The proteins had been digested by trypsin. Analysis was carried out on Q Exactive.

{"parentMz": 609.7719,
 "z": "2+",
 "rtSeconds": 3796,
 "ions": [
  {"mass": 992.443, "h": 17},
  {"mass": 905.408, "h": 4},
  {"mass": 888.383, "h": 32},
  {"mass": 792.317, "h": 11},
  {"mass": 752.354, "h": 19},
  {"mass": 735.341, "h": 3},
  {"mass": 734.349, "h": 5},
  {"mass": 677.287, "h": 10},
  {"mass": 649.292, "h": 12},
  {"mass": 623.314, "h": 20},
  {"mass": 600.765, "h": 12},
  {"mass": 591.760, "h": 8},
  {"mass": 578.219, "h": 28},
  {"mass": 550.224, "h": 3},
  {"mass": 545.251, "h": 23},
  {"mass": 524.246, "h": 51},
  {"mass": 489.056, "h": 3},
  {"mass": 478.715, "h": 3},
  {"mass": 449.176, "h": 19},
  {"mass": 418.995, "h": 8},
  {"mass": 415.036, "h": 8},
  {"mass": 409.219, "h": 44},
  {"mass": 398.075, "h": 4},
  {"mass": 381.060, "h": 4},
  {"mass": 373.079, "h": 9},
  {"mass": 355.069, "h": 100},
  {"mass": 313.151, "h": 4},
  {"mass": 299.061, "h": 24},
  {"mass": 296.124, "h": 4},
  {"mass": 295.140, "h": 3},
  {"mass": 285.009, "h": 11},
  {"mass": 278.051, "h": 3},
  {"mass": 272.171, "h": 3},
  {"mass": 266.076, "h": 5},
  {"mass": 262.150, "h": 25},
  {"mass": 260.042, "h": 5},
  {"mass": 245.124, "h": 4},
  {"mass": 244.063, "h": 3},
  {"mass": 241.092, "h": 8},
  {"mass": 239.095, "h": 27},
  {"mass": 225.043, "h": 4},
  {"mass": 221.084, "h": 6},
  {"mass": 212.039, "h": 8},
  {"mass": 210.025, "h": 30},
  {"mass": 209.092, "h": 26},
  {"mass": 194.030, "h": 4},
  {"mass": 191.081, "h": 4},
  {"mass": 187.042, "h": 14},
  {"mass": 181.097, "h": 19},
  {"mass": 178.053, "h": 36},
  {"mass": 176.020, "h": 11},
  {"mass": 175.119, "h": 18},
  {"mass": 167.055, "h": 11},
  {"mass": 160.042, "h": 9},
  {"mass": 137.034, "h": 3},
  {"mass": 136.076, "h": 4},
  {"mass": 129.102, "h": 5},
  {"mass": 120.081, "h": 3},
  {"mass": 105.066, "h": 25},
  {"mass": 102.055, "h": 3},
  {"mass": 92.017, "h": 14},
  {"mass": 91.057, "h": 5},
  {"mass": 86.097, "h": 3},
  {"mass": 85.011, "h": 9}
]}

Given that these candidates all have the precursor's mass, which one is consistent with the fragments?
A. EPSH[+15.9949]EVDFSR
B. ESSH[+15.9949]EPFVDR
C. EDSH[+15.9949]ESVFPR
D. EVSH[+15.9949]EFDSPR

Answer: A
Count of matched b and y ions: 9 for A, 2 for B, 3 for C and 3 for D.

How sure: 0.90
Peak identities:
m/z 102.06: a1
m/z 120.08: imm. F
m/z 175.12: y1
m/z 209.09: b2-H2O
m/z 241.09: internal SH[+15.9949]
m/z 245.12: y2-NH3
m/z 262.15: y2
m/z 296.12: b3-H2O
m/z 409.22: y3
m/z 449.18: b4-H2O
m/z 524.25: y4
m/z 545.25: y9++
m/z 578.22: b5-H2O
m/z 600.77: precursor-H2O++
m/z 623.31: y5
m/z 677.29: b6-H2O
m/z 734.35: y6-H2O
m/z 752.35: y6
m/z 792.32: b7-H2O
m/z 888.38: y7-NH3
m/z 905.41: y7
m/z 992.44: y8